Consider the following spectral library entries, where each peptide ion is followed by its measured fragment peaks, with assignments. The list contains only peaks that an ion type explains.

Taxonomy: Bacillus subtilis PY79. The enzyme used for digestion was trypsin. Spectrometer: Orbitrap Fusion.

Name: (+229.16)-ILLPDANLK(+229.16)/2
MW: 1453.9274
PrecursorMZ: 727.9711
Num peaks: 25
213.088 31 int(PD)
230.171 999 intact tag
284.125 28 int(PDA)
315.260 341 a1+
343.256 594 b1+
376.277 405 y1+
398.169 56 int(PDAN)
428.345 83 a2+
456.340 809 b2+
489.362 144 y2+
511.253 43 int(PDANL)
541.430 79 a3+
569.425 399 b3+
603.405 100 y3+
674.443 352 y4+
781.506 132 b5+
789.470 70 y5+
852.543 33 b6+
869.499 46 y6-NH3+
886.523 789 y6+
966.584 72 b7+
999.608 167 y7+
1079.670 26 b8+
1112.692 158 y8+
1454.941 432 p+
Chance of being right: 0.99

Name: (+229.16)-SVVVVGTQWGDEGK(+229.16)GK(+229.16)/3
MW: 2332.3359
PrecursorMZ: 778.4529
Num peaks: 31
101.071 23 Imm-Q
171.150 25 int(VV-CO)
199.145 35 int(VV)
230.171 541 intact tag
289.208 53 a1+
317.203 193 b1+
376.277 107 y1+
388.277 85 a2+
416.272 291 b2+
433.299 99 y2+
487.346 65 a3+
515.341 465 b3+
586.414 59 a4+
614.409 483 b4+
713.477 249 b5+
770.499 141 b6+
801.935 23 y11-H2O++
847.579 197 y4+
853.538 31 b7-H2O+
871.547 89 b7+
976.621 366 y5+
999.604 33 b8+
1091.642 43 y6+
1148.670 304 y7+
1334.742 258 y8+
1357.733 36 b11+
1462.808 46 y9+
1620.879 238 y11+
1719.954 158 y12+
1819.013 121 y13+
2333.347 999 p+
Chance of being right: 0.99

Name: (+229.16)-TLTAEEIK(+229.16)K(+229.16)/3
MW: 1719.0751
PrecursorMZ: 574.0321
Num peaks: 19
230.171 271 intact tag
303.224 19 a1+
331.219 43 b1+
376.277 143 y1+
444.303 34 b2+
545.352 34 b3+
616.389 23 b4+
733.536 35 y2+
745.432 33 b5+
846.620 45 y3+
874.474 57 b6+
975.661 49 y4+
987.559 34 b7+
1104.705 39 y5+
1175.742 50 y6+
1276.789 85 y7+
1344.818 29 b8+
1389.877 78 y8+
1720.091 999 p+
Chance of being right: 0.99